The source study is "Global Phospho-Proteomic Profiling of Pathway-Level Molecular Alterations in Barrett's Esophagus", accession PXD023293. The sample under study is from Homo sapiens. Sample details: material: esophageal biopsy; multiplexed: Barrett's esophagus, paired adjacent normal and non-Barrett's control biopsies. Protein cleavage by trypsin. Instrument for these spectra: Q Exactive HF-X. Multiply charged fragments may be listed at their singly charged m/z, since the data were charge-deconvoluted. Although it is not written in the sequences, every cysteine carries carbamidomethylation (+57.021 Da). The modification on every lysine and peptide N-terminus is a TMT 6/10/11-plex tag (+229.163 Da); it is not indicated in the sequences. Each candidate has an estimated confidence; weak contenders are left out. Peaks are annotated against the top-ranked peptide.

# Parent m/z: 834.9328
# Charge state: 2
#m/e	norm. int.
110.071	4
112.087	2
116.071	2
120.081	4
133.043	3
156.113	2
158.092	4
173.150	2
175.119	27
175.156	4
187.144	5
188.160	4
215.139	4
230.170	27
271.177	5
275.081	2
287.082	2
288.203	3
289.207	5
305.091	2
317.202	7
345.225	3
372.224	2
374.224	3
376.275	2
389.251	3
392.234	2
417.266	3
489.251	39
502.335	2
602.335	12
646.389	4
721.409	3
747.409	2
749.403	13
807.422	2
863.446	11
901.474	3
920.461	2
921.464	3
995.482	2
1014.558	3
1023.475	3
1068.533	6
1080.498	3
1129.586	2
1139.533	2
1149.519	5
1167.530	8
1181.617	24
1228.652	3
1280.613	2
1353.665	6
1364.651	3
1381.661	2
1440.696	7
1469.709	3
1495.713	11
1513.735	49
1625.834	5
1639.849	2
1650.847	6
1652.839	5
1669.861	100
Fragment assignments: 175.119: y1 +R, 288.203: y2 +I, 389.251: y3 +T, 502.335: y4 +L, 646.389: y6 +GS, 920.461: y8 +NC, 317.202: b1 +S, 374.224: b2 +G, 489.251: b3 +D, 602.335: b4 +L, 749.403: b5 +F, 863.446: b6 +N, 1023.475: b7 +C, 1080.498: b8 +G, 1167.530: b9 +S, 1280.613: b10 +L, 1381.661: b11 +T, 158.092: y1-NH3, 271.177: y2-NH3, 372.224: y3-NH3, 1149.519: b9-H2O, 289.207: a1, 721.409: a5, 995.482: a7, 1139.533: a9, 1353.665: a11, 287.082: CGS-H2O internal, 305.091: CGS internal, 112.087: imm. R-NH3, 120.081: imm. F, 133.043: imm. C(cam), 230.170: cleaved tag
Potential peptides:
#1 SGDLFNCGSLTIR (confidence 99%)
Modifications: only the fixed ones; Precursor mass error: +0.4 ppm; Intensity explained: 44%; Cleavages seen: 12 of 12; Source protein: 2-oxoisovalerate dehydrogenase subunit beta, mitochondrial (BCKDHB, P21953); Location: 171-183; Organism: Homo sapiens; Measured neutral mass: 1667.851 Da; Residues whose order the peaks leave open: none